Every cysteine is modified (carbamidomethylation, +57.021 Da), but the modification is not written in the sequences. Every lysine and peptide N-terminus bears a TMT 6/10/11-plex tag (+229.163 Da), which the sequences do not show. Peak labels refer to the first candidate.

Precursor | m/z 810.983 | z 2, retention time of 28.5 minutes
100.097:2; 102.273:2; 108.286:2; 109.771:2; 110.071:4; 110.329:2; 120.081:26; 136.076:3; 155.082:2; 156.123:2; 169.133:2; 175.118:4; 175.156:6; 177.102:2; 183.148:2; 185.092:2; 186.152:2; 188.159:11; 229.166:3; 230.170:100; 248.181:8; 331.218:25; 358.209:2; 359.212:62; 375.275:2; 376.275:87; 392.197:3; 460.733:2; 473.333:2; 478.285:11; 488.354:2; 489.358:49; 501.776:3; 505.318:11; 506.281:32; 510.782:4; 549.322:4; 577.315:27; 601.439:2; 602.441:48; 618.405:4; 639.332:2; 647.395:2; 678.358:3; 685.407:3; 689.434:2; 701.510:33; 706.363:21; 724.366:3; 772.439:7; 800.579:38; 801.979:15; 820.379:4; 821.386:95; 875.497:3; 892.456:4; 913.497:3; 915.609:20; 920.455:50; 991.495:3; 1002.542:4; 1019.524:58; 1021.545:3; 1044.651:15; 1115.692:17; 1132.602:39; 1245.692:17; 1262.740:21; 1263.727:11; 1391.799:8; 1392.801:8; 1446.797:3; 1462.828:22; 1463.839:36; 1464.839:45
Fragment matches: y1 +K (376.275), y2 +L (489.358), y3 +L (602.441), y4 +V (701.510), y5 +V (800.579), y6 +D (915.609), y7 +E (1044.651), y8 +A (1115.692), y9 +F (1262.740), b1 +E (359.212), b2 +F (506.281), b3 +A (577.315), b4 +E (706.363), b5 +D (821.386), b6 +V (920.455), b7 +V (1019.524), b8 +L (1132.602), b9 +L (1245.692), a1 (331.218), a2 (478.285), a3 (549.322), a6 (892.456), prec-H2O^2+ (801.979), immonium F (120.081), whole tag (230.170)
Suggested sequence: EFAEDVVLLK
Confidence in the match: 99%
Explained intensity: 77% | Species: Qipengyuania flava | Precursor neutral mass: 1619.951 Da
Likely co-fragmented peptide: ALGVDSFTFTSAEGEAIEK (3+), giving y2 (505.318), y3 (618.405), b5 (685.407), y4 (689.434), b6 (772.439), y6 (875.497)

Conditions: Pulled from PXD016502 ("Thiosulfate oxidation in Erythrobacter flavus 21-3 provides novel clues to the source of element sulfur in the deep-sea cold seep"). Sample from Qipengyuania flava. Cells lysed in 8 M urea with sonication, reduced, alkylated and digested with trypsin; TMT labelled; high-pH reversed-phase fractionation into 18 fractions; nanoLC-MS/MS on a Q Exactive Plus with an EASY-nLC 1000. The sample: strain: 21-3; genome: CP032228; material: cells; genotype: wild type; medium: 2216E marine broth in artificial seawater. Protein cleavage by trypsin. Precursors were fragmented using HCD; instrument: Q Exactive Plus.